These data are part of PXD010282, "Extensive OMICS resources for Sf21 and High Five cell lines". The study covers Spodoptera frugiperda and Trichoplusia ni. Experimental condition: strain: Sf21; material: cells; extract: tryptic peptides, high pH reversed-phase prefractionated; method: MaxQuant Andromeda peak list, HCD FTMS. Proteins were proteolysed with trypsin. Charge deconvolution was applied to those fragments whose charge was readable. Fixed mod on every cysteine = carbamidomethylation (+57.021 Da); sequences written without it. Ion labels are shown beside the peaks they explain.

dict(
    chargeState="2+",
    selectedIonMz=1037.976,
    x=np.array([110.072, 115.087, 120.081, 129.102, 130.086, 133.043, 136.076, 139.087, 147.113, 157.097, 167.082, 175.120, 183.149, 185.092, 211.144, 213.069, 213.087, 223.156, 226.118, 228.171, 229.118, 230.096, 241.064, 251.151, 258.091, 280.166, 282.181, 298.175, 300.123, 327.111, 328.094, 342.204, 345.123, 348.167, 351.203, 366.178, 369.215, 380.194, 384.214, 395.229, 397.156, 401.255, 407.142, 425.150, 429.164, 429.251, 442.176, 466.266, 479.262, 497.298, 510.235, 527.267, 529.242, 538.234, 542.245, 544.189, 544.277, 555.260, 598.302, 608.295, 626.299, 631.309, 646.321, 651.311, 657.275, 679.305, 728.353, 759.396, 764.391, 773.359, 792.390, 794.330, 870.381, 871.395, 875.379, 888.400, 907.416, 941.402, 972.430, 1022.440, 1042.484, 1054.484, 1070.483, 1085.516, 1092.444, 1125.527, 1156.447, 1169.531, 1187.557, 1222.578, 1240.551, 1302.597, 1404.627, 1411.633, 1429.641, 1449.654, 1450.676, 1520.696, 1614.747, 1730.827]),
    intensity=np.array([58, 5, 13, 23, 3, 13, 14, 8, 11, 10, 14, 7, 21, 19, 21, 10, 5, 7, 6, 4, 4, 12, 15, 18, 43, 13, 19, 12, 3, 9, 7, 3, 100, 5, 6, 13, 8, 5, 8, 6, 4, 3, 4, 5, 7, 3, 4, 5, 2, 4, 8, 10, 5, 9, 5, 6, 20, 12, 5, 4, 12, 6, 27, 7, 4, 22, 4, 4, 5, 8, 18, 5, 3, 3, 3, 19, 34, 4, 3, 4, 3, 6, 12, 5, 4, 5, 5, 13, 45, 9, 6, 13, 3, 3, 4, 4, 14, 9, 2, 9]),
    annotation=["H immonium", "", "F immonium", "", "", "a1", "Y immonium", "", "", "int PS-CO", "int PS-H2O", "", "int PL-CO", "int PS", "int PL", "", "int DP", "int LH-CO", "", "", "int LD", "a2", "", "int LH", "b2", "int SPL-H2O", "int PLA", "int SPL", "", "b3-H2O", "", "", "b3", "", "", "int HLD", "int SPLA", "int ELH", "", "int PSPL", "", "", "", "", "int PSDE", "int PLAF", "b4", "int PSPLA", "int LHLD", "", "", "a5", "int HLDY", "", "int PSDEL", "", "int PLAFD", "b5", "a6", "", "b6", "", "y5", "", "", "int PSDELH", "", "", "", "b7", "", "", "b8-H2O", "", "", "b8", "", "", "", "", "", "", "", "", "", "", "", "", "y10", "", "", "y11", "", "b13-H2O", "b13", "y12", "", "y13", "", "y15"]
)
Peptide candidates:
- CPSPLAFDPSDELHLDYV [0.99]
Calculated mass: 2073.9354 Da
Source protein: E1 ubiquitin-activating enzyme (LOC118269427, A0A2H1X2R9)
Location: 736-753
Precursor neutral mass: 2073.937 Da
Peptide ends: one end was not made by the enzyme
Residues whose order the peaks leave open: C1-P2, P9-L13, H14-V18